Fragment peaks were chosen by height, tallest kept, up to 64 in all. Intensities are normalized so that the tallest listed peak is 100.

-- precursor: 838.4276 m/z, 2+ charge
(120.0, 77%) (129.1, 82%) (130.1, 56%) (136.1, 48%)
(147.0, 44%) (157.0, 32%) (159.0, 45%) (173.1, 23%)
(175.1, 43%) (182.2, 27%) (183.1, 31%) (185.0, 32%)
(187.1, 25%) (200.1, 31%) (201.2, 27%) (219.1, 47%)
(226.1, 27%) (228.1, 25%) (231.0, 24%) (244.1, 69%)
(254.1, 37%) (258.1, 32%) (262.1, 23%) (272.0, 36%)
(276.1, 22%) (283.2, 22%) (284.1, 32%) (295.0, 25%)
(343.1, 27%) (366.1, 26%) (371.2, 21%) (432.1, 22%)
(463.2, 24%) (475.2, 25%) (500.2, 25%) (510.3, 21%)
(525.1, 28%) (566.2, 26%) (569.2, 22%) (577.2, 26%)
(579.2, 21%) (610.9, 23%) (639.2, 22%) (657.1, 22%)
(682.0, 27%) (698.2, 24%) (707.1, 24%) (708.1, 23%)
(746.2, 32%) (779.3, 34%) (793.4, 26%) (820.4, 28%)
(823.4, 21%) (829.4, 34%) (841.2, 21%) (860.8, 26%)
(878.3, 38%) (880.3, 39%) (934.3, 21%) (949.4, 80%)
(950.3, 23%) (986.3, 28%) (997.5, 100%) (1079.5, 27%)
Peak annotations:
mz,ion
175.1,y(1)
262.1,y(2)
779.3,y(7)
878.3,y(8)
949.4,y(9)
475.2,y(9)^2
746.2,y(14)^2
185.0,b(2)
272.0,b(3)
500.2,b(5)
254.1,b(3)-H2O
157.0,a(2)
244.1,a(3)
829.4,prec-H2O^2
950.3,y(9) 13C
Match: AISLDNIAVEEASTSR
Certainty: confident, 99%
PTMs: none
Chemical formula: C69H118N20O28
Monoisotopic mass: 1674.8424 Da
Bond coverage: 8 of 15
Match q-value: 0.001
Observed mass: 1674.841 Da

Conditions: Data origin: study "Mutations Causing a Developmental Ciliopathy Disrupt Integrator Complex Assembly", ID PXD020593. The study covers Drosophila melanogaster and Homo sapiens. The study identifies INTS13 germline variants in families with an oral-facial-digital ciliopathy and tests how they affect Integrator complex assembly. These runs are affinity pull-downs from nuclear extracts of S2 cells expressing tagged wild-type INTS13, the two patient-derived INTS13 variants, or INTS15, compared with control pull-downs, to identify co-purifying Integrator subunits. Experimental condition: strain: S2. The protease used was trypsin. Analysis was carried out on Orbitrap Fusion. Fragments were measured at unit resolution, so match them within 0.5 m/z.